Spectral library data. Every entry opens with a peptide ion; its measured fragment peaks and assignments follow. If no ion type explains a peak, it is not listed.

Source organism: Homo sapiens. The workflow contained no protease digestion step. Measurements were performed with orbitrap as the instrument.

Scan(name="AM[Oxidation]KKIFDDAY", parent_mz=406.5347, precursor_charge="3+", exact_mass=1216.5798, mz=np.array([86.096, 88.040, 120.081, 136.076, 155.082, 182.082, 203.068, 219.080, 231.061, 235.108, 257.197, 263.103, 378.129, 425.731, 483.241, 588.362, 735.423, 850.444]), intensity=np.array([31, 3, 27, 100, 7, 46, 1, 3, 1, 2, 2, 3, 1, 2, 1, 2, 3, 1]), ann=["imm(L/I)", "imm(D)", "imm(F)", "imm(Y)", "b2-CH4SO", "y1", "int. DD-CO", "b2", "int. DD", "y2-H2O", "int. KK", "int. FD", "int. FDD", "b7(2+)", "b8(2+)", "b5", "b6", "b7"])
Estimated confidence: 99%